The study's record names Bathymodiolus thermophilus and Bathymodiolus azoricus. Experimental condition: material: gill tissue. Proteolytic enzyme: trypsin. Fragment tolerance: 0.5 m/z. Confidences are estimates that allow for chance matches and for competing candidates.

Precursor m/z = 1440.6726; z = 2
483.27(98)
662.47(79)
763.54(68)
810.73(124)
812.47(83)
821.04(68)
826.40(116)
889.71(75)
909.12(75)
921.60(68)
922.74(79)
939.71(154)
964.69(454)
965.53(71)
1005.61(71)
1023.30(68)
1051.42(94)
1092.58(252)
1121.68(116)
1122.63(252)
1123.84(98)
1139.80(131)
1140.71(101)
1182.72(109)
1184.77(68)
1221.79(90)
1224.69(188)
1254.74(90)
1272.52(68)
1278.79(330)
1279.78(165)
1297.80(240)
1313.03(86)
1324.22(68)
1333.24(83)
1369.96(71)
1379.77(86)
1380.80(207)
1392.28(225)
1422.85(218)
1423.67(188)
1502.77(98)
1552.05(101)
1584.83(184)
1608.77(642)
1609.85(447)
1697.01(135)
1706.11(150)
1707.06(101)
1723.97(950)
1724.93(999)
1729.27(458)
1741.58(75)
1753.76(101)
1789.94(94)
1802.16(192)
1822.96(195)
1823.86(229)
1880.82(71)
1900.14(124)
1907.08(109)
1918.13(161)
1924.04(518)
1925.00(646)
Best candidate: ESAGGVQNTLTVDGGDTWQGSGTSLWTR (very likely)
Molecular formula: C121H186N36O46 | Theoretical neutral mass: 2879.3322 Da | Precursor mass error: -0.5 ppm | Intensity explained: 60% | Bonds covered: 11 of 27 | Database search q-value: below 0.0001 | Precursor neutral mass: 2879.331 Da
Assignments:
- b6-H2O, 483.27
- y5, 662.47
- y6, 763.54
- b9-H2O, 826.40
- y8-H2O, 889.71
- b10-H2O, 939.71
- y9, 964.69
- y9 13C, 965.53
- y10, 1092.58
- b12-H2O, 1139.80
- b13-H2O, 1254.74
- b13, 1272.52
- y11, 1278.79
- y11 13C, 1279.78
- b15-NH3, 1369.96
- y12, 1379.77
- y14, 1552.05
- b17-H2O, 1584.83
- y15, 1608.77
- y15 13C, 1609.85
- y16, 1723.97
- y16 13C, 1724.93
- y17, 1822.96
- y17 13C, 1823.86
- y18-NH3, 1907.08
- y18, 1924.04
- y18 13C, 1925.00